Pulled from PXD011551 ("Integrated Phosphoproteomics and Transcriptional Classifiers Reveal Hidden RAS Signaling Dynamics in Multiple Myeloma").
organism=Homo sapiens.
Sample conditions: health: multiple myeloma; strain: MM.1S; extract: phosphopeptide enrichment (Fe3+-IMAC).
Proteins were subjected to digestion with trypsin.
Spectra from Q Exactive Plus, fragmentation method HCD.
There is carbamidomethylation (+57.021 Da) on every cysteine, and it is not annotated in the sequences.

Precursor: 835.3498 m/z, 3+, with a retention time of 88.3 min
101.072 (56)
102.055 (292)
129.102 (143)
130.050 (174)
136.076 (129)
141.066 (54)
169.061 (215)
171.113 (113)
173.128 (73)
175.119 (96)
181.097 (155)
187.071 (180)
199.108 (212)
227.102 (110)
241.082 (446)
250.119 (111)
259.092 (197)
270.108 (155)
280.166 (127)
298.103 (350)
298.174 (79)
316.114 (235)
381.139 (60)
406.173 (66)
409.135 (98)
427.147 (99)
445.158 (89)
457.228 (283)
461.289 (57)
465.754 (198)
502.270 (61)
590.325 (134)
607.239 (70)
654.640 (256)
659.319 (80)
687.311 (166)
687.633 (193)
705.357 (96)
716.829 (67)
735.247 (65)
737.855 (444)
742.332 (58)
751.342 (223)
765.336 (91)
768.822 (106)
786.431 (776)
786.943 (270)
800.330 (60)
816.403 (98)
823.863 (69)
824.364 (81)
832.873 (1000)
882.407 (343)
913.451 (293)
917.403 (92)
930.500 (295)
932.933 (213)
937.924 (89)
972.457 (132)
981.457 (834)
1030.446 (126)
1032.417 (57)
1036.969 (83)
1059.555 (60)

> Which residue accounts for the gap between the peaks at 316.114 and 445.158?
The spacing of 129.044 matches glutamate (E), whose residue mass is 129.043.

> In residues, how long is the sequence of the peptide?
The peptide has 21 residues.

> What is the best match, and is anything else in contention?
EGEEPTVYS[+79.9663]DEEEPKDESARK
Est. probability: 99%

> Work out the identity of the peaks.
mz,ion
590.325,y5
705.357,y6 +D
930.500,y8 +PK
465.754,y8 2+
659.319,y11 2+ +EEE
716.829,y12 2+ +D
800.330,y13 2+ +S[+79.9663]
1030.446,y17 2+
187.071,b2 +EG
316.114,b3 +E
445.158,b4 +E
742.332,b7 +PTV
129.102,y1-H2O
751.342,y13-H3PO4 2+
832.873,y14-H3PO4 2+
882.407,y15-H3PO4 2+
932.933,y16-H3PO4 2+
981.457,y17-H3PO4 2+
169.061,b2-H2O
298.103,b3-H2O
427.147,b4-H2O
102.055,a1
171.113,int. PT-CO
181.097,int. PT-H2O
199.108,int. PT
227.102,int. EP
241.082,int. EE-H2O
259.092,int. EE
280.166,int. PTV-H2O
298.174,int. PTV
136.076,imm Y

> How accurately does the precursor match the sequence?
Expected m/z 835.3498; deviation 0.0 ppm.

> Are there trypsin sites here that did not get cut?
2 in total, after K15 and R20.